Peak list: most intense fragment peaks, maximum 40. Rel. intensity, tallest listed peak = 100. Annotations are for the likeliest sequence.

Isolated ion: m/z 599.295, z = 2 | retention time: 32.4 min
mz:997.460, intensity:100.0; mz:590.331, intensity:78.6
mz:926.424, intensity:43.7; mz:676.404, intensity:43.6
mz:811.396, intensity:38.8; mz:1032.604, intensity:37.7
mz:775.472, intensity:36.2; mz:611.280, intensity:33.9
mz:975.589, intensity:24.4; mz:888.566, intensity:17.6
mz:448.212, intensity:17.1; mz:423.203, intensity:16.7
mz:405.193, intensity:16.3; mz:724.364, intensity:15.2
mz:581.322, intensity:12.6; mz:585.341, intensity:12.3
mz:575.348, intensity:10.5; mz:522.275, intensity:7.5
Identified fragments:
448.212 → y4
611.280 → y5
724.364 → y6
811.396 → y7
926.424 → y8
997.460 → y9
Peptide call: SLADSLYGTDR
Chance of being right: 99%
Modified residues: none
Chemical formula: C50H80N14O20
Calculated mass: 1196.5673 Da
Intensity explained: 44%

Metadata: The sample material stems from Arabidopsis thaliana. Recorded for this sample: strain: Col-0; time: 2.5 weeks growth; medium: soil, 16 hour photoperiod. The peptides come from proteins digested with trypsin. What were the spectra measured on? Q Exactive.